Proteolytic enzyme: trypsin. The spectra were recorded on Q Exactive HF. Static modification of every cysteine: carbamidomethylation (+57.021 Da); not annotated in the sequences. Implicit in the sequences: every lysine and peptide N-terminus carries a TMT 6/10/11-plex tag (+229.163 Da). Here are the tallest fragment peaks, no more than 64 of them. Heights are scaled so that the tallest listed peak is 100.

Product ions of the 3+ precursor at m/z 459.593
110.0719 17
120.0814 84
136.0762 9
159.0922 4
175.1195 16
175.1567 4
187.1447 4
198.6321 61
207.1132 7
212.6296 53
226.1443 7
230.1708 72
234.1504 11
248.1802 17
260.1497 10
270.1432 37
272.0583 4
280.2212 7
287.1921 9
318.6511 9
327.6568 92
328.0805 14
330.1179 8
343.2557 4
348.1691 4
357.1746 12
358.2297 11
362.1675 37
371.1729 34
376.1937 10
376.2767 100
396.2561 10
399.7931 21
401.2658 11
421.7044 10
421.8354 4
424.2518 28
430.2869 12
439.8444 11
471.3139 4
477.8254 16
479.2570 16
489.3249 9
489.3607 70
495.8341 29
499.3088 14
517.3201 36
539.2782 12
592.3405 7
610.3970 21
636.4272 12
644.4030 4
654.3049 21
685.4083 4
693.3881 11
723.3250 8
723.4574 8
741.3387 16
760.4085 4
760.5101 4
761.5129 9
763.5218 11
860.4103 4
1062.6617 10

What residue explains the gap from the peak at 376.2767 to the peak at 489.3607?
The gap amounts to 113.0840; the matching residue is leucine or isoleucine (L/I) at residue mass 113.0841.

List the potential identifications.
1. GHDDSFLK: 99%

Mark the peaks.
y1	376.2767
b4++	327.6568
immonium F	120.0814
whole tag	230.1708
y2	489.3607
b2++	212.6296
b5-H2O++	362.1675
b3++	270.1432
b5++	371.1729
b2	424.2518
b4	654.3049
immonium H	110.0719
b5	741.3387
b3	539.2782
y3	636.4272
a2	396.2561
b4-H2O++	318.6511
b1	287.1921
b5-H2O	723.3250
y4	723.4574

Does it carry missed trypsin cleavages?
Count: 0.

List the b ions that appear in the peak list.
b1, b2, b3, b4 and b5.